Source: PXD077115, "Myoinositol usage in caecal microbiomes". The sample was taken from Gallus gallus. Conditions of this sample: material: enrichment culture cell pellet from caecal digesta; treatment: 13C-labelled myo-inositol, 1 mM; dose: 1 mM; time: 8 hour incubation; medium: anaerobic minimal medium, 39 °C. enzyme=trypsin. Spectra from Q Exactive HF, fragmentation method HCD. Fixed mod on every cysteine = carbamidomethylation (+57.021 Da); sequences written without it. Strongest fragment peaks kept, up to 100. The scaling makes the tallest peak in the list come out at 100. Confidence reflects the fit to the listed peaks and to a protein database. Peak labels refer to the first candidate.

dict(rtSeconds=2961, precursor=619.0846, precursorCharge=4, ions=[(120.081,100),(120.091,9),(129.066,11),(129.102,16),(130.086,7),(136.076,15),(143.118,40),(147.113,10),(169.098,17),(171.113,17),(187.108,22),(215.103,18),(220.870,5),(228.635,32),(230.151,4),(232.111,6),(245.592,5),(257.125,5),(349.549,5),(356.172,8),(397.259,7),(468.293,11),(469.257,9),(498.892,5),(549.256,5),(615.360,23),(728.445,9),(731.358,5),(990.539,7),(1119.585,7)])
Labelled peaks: 120.081: imm. F; 129.066: internal GA; 129.102: y1-H2O+; 130.086: y1-NH3+; 143.118: internal LG-CO; 147.113: y1+; 171.113: internal LG; 187.108: a2+; 215.103: b2+; 257.125: internal GAQ; 356.172: internal FAH; 397.259: y3+; 468.293: y4+; 469.257: internal IFAH; 615.360: y5+; 728.445: y6+; 990.539: y8+; 1119.585: y9+
First choice: VDMDKLLGAQIGLEDFIFAHIK - fairly confident, 90%
Elemental formula: C114H181N27O32S
Calculated monoisotopic mass: 2472.3087 Da
Mass error: +0.3 ppm
Share of listed intensity explained: 74%
Bonds covered: 8 of 21
Protein match: GIPC PDZ domain containing family member 2 (GIPC2, A0A8V0ZP76)
Organism: Gallus gallus
Observed mass: 2472.309 Da
Order not shown by the fragments: V1-D2, M3-L13, D15-F16, H20-I21